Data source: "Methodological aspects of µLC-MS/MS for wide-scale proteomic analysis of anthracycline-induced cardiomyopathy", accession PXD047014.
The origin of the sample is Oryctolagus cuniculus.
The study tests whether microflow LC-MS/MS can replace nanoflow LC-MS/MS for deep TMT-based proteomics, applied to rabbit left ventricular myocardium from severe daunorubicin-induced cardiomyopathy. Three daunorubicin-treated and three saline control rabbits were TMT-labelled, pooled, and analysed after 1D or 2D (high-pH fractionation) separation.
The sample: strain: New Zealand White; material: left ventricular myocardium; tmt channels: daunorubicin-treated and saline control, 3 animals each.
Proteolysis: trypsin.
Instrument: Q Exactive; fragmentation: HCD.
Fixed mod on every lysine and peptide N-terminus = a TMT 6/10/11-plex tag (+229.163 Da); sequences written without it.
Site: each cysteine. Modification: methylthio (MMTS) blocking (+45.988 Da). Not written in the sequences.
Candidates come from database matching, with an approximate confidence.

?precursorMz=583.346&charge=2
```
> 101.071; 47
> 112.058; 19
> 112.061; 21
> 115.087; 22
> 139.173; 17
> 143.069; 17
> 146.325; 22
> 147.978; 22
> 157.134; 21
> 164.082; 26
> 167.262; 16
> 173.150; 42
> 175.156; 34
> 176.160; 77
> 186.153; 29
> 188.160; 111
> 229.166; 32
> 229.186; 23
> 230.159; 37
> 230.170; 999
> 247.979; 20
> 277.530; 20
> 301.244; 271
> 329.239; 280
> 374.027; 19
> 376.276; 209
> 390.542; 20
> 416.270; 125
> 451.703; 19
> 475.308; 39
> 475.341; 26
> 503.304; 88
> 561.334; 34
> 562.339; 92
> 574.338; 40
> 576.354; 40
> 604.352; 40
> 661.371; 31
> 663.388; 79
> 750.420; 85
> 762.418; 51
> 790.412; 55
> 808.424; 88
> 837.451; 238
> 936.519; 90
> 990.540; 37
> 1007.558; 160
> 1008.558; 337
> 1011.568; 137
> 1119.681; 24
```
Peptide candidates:
* VSSTGEK (high)
PTMs: only the fixed ones | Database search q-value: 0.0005 | Precursor neutral mass: 1164.677 Da
Fragment assignments: [(376.276, "y1"), (562.339, "y3"), (663.388, "y4"), (750.420, "y5"), (837.451, "y6"), (329.239, "b1"), (416.270, "b2"), (503.304, "b3"), (604.352, "b4"), (661.371, "b5"), (790.412, "b6"), (301.244, "a1"), (475.308, "a3"), (576.354, "a4"), (762.418, "a6"), (574.338, "precursor-H2O++"), (230.170, "cleaved tag")]